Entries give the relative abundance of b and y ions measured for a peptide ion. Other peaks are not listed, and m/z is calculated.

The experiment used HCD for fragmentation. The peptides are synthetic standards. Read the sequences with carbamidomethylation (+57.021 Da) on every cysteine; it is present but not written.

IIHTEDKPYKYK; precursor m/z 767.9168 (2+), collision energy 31
-----
#1 moz:147.113, RelativeIntensity:0.06, assignment:y1
#2 moz:227.175, RelativeIntensity:0.04, assignment:b2
#3 moz:310.176, RelativeIntensity:0.26, assignment:y2
#4 moz:364.234, RelativeIntensity:0.35, assignment:b3
#5 moz:438.271, RelativeIntensity:0.06, assignment:y3
#6 moz:465.282, RelativeIntensity:0.06, assignment:b4
#7 moz:586.303, RelativeIntensity:0.03, assignment:y9++
#8 moz:594.325, RelativeIntensity:0.04, assignment:b5
#9 moz:601.334, RelativeIntensity:0.02, assignment:y4
#10 moz:613.332, RelativeIntensity:0.07, assignment:b10++
#11 moz:654.833, RelativeIntensity:1.00, assignment:y10++
#12 moz:694.864, RelativeIntensity:0.12, assignment:b11++
#13 moz:698.387, RelativeIntensity:0.21, assignment:y5
#14 moz:709.352, RelativeIntensity:0.14, assignment:b6
#15 moz:711.375, RelativeIntensity:0.16, assignment:y11++
#16 moz:826.482, RelativeIntensity:0.20, assignment:y6
#17 moz:837.446, RelativeIntensity:0.11, assignment:b7
#18 moz:941.509, RelativeIntensity:0.07, assignment:y7
#19 moz:1070.552, RelativeIntensity:0.18, assignment:y8
#20 moz:1097.563, RelativeIntensity:0.04, assignment:b9
#21 moz:1171.599, RelativeIntensity:0.39, assignment:y9
#22 moz:1225.658, RelativeIntensity:0.04, assignment:b10
#23 moz:1308.658, RelativeIntensity:0.15, assignment:y10
-----

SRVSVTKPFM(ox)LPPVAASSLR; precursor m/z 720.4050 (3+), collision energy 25
-----
#1 moz:175.119, RelativeIntensity:0.07, assignment:y1
#2 moz:244.140, RelativeIntensity:0.05, assignment:b2
#3 moz:288.203, RelativeIntensity:0.02, assignment:y2
#4 moz:343.209, RelativeIntensity:0.02, assignment:b3
#5 moz:400.735, RelativeIntensity:0.02, assignment:y8++
#6 moz:428.256, RelativeIntensity:0.02, assignment:b8++
#7 moz:430.241, RelativeIntensity:0.01, assignment:b4
#8 moz:449.261, RelativeIntensity:0.79, assignment:y9++
#9 moz:501.790, RelativeIntensity:0.05, assignment:b9++
#10 moz:505.803, RelativeIntensity:0.02, assignment:y10++
#11 moz:529.309, RelativeIntensity:0.09, assignment:b5
#12 moz:533.304, RelativeIntensity:0.03, assignment:y5
#13 moz:575.308, RelativeIntensity:0.12, assignment:b10++
#14 moz:604.341, RelativeIntensity:0.06, assignment:y6
#15 moz:630.357, RelativeIntensity:0.14, assignment:b6
#16 moz:631.850, RelativeIntensity:0.66, assignment:b11++
#17 moz:680.376, RelativeIntensity:0.16, assignment:b12++
#18 moz:701.382, RelativeIntensity:0.27, assignment:y13++
#19 moz:758.452, RelativeIntensity:0.26, assignment:b7
#20 moz:778.437, RelativeIntensity:0.04, assignment:b14++
#21 moz:800.462, RelativeIntensity:0.26, assignment:y8
#22 moz:897.515, RelativeIntensity:1.00, assignment:y9
#23 moz:958.537, RelativeIntensity:0.04, assignment:y18++
#24 moz:1010.599, RelativeIntensity:0.09, assignment:y10
#25 moz:1157.635, RelativeIntensity:0.04, assignment:y11
#26 moz:1262.693, RelativeIntensity:0.12, assignment:b11
-----

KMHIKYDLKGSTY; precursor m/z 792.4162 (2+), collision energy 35
-----
#1 moz:182.081, RelativeIntensity:0.81, assignment:y1
#2 moz:260.143, RelativeIntensity:0.31, assignment:b2
#3 moz:283.129, RelativeIntensity:0.69, assignment:y2
#4 moz:397.202, RelativeIntensity:1.00, assignment:b3
#5 moz:458.739, RelativeIntensity:0.13, assignment:b7++
#6 moz:510.286, RelativeIntensity:0.97, assignment:b4
#7 moz:515.281, RelativeIntensity:0.14, assignment:b8++
#8 moz:555.277, RelativeIntensity:0.84, assignment:y5
#9 moz:579.329, RelativeIntensity:0.20, assignment:b9++
#10 moz:607.839, RelativeIntensity:0.32, assignment:b10++
#11 moz:638.381, RelativeIntensity:0.18, assignment:b5
#12 moz:651.355, RelativeIntensity:0.16, assignment:b11++
#13 moz:662.848, RelativeIntensity:0.62, assignment:y11++
#14 moz:668.361, RelativeIntensity:0.37, assignment:y6
#15 moz:701.879, RelativeIntensity:0.14, assignment:b12++
#16 moz:728.369, RelativeIntensity:0.31, assignment:y12++
#17 moz:801.444, RelativeIntensity:0.17, assignment:b6
#18 moz:916.471, RelativeIntensity:0.40, assignment:b7
#19 moz:946.452, RelativeIntensity:0.35, assignment:y8
#20 moz:1029.555, RelativeIntensity:0.45, assignment:b8
#21 moz:1074.547, RelativeIntensity:0.69, assignment:y9
#22 moz:1187.631, RelativeIntensity:0.31, assignment:y10
#23 moz:1324.690, RelativeIntensity:0.15, assignment:y11
-----

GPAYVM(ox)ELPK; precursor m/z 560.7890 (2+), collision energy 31
-----
#1 moz:147.113, RelativeIntensity:0.11, assignment:y1
#2 moz:155.081, RelativeIntensity:1.00, assignment:b2
#3 moz:226.119, RelativeIntensity:0.78, assignment:b3
#4 moz:244.166, RelativeIntensity:0.80, assignment:y2
#5 moz:357.250, RelativeIntensity:0.12, assignment:y3
#6 moz:389.182, RelativeIntensity:0.15, assignment:b4
#7 moz:448.233, RelativeIntensity:0.05, assignment:y7++
#8 moz:486.292, RelativeIntensity:0.09, assignment:y4
#9 moz:488.250, RelativeIntensity:0.08, assignment:b5
#10 moz:532.278, RelativeIntensity:0.36, assignment:y9++
#11 moz:633.328, RelativeIntensity:0.42, assignment:y5
#12 moz:732.396, RelativeIntensity:0.88, assignment:y6
#13 moz:764.328, RelativeIntensity:0.06, assignment:b7
#14 moz:877.412, RelativeIntensity:0.11, assignment:b8
#15 moz:895.459, RelativeIntensity:0.86, assignment:y7
#16 moz:966.496, RelativeIntensity:0.85, assignment:y8
-----

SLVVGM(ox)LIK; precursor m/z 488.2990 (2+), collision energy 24
-----
#1 moz:147.113, RelativeIntensity:0.59, assignment:y1
#2 moz:201.123, RelativeIntensity:0.36, assignment:b2
#3 moz:260.197, RelativeIntensity:1.00, assignment:y2
#4 moz:300.192, RelativeIntensity:0.16, assignment:b3
#5 moz:388.241, RelativeIntensity:0.10, assignment:y7++
#6 moz:456.282, RelativeIntensity:0.08, assignment:b5
#7 moz:577.338, RelativeIntensity:0.25, assignment:y5
#8 moz:603.317, RelativeIntensity:0.09, assignment:b6
#9 moz:676.406, RelativeIntensity:0.37, assignment:y6
#10 moz:775.475, RelativeIntensity:0.38, assignment:y7
-----

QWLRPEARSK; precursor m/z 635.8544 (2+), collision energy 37
-----
#1 moz:147.113, RelativeIntensity:0.43, assignment:y1
#2 moz:234.145, RelativeIntensity:0.23, assignment:y2
#3 moz:315.145, RelativeIntensity:0.24, assignment:b2
#4 moz:461.283, RelativeIntensity:0.81, assignment:y4
#5 moz:519.286, RelativeIntensity:0.51, assignment:b8++
#6 moz:562.802, RelativeIntensity:0.65, assignment:b9++
#7 moz:584.330, RelativeIntensity:0.26, assignment:b4
#8 moz:687.378, RelativeIntensity:1.00, assignment:y6
#9 moz:810.426, RelativeIntensity:0.58, assignment:b6
#10 moz:881.463, RelativeIntensity:0.26, assignment:b7
-----

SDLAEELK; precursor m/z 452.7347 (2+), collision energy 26
-----
#1 moz:147.113, RelativeIntensity:0.07, assignment:y1
#2 moz:203.066, RelativeIntensity:0.48, assignment:b2
#3 moz:260.197, RelativeIntensity:0.13, assignment:y2
#4 moz:316.150, RelativeIntensity:0.18, assignment:b3
#5 moz:351.705, RelativeIntensity:0.18, assignment:y6++
#6 moz:387.187, RelativeIntensity:0.04, assignment:b4
#7 moz:389.239, RelativeIntensity:0.06, assignment:y3
#8 moz:409.219, RelativeIntensity:0.01, assignment:y7++
#9 moz:516.230, RelativeIntensity:0.01, assignment:b5
#10 moz:518.282, RelativeIntensity:0.36, assignment:y4
#11 moz:589.319, RelativeIntensity:1.00, assignment:y5
#12 moz:645.273, RelativeIntensity:0.01, assignment:b6
#13 moz:702.403, RelativeIntensity:0.97, assignment:y6
#14 moz:817.430, RelativeIntensity:0.15, assignment:y7
-----

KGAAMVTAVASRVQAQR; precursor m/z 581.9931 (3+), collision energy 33
-----
#1 moz:175.119, RelativeIntensity:0.21, assignment:y1
#2 moz:186.124, RelativeIntensity:0.05, assignment:b2
#3 moz:257.161, RelativeIntensity:0.05, assignment:b3
#4 moz:303.178, RelativeIntensity:0.01, assignment:y2
#5 moz:328.198, RelativeIntensity:0.05, assignment:b4
#6 moz:374.215, RelativeIntensity:0.02, assignment:y3
#7 moz:415.234, RelativeIntensity:0.01, assignment:b9++
#8 moz:422.741, RelativeIntensity:0.01, assignment:y7++
#9 moz:458.260, RelativeIntensity:0.02, assignment:y8++
#10 moz:459.238, RelativeIntensity:0.04, assignment:b5
#11 moz:502.273, RelativeIntensity:0.03, assignment:y4
#12 moz:507.794, RelativeIntensity:0.03, assignment:y9++
#13 moz:543.312, RelativeIntensity:0.06, assignment:y10++
#14 moz:558.307, RelativeIntensity:0.03, assignment:b6
#15 moz:572.319, RelativeIntensity:0.02, assignment:b12++
#16 moz:593.836, RelativeIntensity:0.28, assignment:y11++
#17 moz:601.342, RelativeIntensity:0.04, assignment:y5
#18 moz:621.853, RelativeIntensity:0.01, assignment:b13++
#19 moz:643.370, RelativeIntensity:0.31, assignment:y12++
#20 moz:659.354, RelativeIntensity:0.02, assignment:b7
#21 moz:685.882, RelativeIntensity:0.01, assignment:b14++
#22 moz:708.891, RelativeIntensity:0.30, assignment:y13++
#23 moz:730.392, RelativeIntensity:0.04, assignment:b8
#24 moz:744.409, RelativeIntensity:0.28, assignment:y14++
#25 moz:779.928, RelativeIntensity:0.26, assignment:y15++
#26 moz:785.430, RelativeIntensity:0.02, assignment:b16++
#27 moz:808.438, RelativeIntensity:1.00, assignment:y16++
#28 moz:829.460, RelativeIntensity:0.01, assignment:b9
#29 moz:844.475, RelativeIntensity:0.01, assignment:y7
#30 moz:915.512, RelativeIntensity:0.01, assignment:y8
-----